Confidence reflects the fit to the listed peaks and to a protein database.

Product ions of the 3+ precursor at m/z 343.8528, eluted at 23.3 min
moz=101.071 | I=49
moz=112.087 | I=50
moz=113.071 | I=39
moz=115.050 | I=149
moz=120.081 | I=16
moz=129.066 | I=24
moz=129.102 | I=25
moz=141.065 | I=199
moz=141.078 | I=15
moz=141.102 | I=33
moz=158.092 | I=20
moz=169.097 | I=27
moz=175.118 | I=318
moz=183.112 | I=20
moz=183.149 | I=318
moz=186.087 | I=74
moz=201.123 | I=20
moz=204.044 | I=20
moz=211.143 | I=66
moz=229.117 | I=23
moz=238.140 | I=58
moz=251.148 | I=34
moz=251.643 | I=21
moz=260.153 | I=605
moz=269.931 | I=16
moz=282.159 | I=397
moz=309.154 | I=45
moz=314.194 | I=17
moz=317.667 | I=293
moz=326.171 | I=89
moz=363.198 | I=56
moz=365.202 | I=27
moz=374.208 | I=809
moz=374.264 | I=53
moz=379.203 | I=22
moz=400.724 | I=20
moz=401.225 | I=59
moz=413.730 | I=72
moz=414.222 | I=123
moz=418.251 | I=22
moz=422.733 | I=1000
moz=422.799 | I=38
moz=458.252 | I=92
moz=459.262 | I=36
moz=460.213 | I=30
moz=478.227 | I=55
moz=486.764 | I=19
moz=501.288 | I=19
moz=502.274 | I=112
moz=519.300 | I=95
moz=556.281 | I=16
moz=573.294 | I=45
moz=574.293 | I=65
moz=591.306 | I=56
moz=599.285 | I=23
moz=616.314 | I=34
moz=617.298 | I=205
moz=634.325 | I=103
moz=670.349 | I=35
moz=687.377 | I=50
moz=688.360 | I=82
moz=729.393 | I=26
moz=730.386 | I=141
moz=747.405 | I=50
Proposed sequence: GGARVDALDR (confidence 99%)
Formula: C41H72N16O15
Precursor error: +0.3 ppm
Intensity explained: 36%
Bond coverage: 6 of 9
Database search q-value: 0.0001
Measured neutral mass: 1028.537 Da
Stretches of unproven order: V5-D6, A7-D9
Fragment annotation:
- 112.087: immonium R-NH3
- 115.050: b2
- 158.092: a3
- 175.118: y1
- 186.087: b3
- 282.159: y7+++
- 413.730: y7-H2O++
- 414.222: y7-NH3++
- 422.733: y7++
- 458.252: y8++
- 486.764: y9++
- 556.281: b6
- 670.349: y6-H2O
- 688.360: y6

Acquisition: The sample was sourced from Mus musculus. The study asks whether the muscle-specific E3 ubiquitin ligase MuRF1 is required for muscle wasting caused by pancreatic cancer. Wild-type and MuRF1 knockout mice received orthotopic KPC pancreatic tumor cells or saline (sham), and tibialis anterior muscles were collected over tumor progression. This dataset covers the ubiquitinome, measured on pooled muscle samples per group. enzyme=trypsin. The spectra come from Orbitrap Fusion Lumos, and fragmentation was by HCD.